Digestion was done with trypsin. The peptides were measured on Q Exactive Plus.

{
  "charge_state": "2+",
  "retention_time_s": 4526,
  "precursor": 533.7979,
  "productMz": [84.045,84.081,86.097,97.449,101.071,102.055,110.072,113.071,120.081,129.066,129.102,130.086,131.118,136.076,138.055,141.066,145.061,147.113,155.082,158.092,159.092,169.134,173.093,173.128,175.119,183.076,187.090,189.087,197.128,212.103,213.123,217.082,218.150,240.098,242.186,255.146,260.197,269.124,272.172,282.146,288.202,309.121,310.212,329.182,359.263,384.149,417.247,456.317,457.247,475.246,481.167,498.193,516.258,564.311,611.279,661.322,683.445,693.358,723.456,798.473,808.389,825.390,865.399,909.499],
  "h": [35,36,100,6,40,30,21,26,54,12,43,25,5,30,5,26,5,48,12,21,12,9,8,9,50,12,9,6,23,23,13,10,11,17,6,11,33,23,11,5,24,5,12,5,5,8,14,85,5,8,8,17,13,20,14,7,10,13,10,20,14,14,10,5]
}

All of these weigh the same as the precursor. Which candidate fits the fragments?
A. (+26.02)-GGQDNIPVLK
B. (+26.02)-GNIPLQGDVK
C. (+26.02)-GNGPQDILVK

Candidate A, (+26.02)-GGQDNIPVLK. Matched b and y ion counts: 12 for A, 2 for B and 3 for C.

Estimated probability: 0.85
Explained peaks: 147.113 y(1), 260.197 y(2), 359.263 y(3), 456.317 y(4), 683.445 y(6), 798.473 y(7), 84.045 b(1), 141.066 b(2), 269.124 b(3), 384.149 b(4), 498.193 b(5), 611.279 b(6), 129.102 y(1)-H2O, 130.086 y(1)-NH3, 242.186 y(2)-H2O, 909.499 y(8)-NH3, 481.167 b(5)-NH3, 113.071 a(2), 310.212 internal IPV, 84.081 Imm-K-NH3, 86.097 Imm-L/I, 101.071 Imm-Q